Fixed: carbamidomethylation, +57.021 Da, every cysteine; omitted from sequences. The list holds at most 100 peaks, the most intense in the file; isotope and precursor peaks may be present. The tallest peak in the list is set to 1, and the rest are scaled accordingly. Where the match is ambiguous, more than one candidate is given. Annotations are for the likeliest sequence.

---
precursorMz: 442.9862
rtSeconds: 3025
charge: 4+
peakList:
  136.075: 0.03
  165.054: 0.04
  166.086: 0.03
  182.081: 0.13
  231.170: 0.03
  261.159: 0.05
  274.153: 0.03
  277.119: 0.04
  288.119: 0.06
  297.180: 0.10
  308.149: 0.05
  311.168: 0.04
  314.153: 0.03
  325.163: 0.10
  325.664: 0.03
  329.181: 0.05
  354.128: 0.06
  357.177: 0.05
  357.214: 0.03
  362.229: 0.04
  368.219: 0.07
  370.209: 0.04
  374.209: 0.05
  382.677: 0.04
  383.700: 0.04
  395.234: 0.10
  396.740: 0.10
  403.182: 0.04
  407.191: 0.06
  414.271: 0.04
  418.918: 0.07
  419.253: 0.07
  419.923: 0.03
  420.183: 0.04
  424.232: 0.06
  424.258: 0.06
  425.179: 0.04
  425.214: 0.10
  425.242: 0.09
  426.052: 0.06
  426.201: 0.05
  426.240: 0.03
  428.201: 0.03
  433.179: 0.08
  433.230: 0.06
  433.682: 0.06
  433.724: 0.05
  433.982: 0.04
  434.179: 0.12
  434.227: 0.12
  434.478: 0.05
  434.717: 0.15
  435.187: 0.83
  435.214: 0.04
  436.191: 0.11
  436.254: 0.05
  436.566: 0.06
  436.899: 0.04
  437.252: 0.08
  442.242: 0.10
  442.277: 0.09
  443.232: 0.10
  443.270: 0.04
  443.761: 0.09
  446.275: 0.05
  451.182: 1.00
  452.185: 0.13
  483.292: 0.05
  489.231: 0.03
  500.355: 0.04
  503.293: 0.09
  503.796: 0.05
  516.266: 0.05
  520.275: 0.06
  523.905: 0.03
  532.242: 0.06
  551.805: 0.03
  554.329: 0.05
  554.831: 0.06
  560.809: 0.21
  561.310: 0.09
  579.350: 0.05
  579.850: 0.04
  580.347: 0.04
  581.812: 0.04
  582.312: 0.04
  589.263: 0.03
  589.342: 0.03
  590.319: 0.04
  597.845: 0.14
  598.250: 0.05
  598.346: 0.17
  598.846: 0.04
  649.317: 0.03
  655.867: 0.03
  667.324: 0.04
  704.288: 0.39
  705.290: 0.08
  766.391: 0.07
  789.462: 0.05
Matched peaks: immonium Y (136.075), y1 (166.086), b5²⁺ (325.163), b5²⁺ iso1 (325.664), b3 (357.214), y10³⁺ (374.209), b6²⁺ (382.677), y7²⁺ (396.740), y8²⁺ (446.275), b8²⁺ (489.231), y9²⁺ (503.293), y9²⁺ iso1 (503.796), b4 (520.275), y10-H2O²⁺ (551.805), y10²⁺ (560.809), y10²⁺ iso1 (561.310), b5 (649.317)
Best candidate: KLDYEDNVAGIKTRF (probable)
Mods: none
Formula: C79H125N21O25
Calculated mass: 1767.9155 Da
Precursor error: +0.1 ppm
Cleavages seen: 7 of 14
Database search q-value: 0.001
Source protein: Kri1-like C-terminal domain-containing protein (CHLRE_10g441450v5, A0A2K3DAJ4)
Residues the ladder does not order: K1-D3, A9-R14

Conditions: Species: Chlamydomonas reinhardtii. Conditions of this sample: run type: fraction series; strain: UTEX 90; material: whole-cell native extract; treatment: DSSO crosslinking (0.5 mM, 1 hour); extract: size exclusion chromatography fraction of native extract; fraction: SEC fraction 14. Protease for the digest: chymotrypsin. The measurements used Orbitrap Fusion Lumos as the mass spectrometer and CID for fragmentation.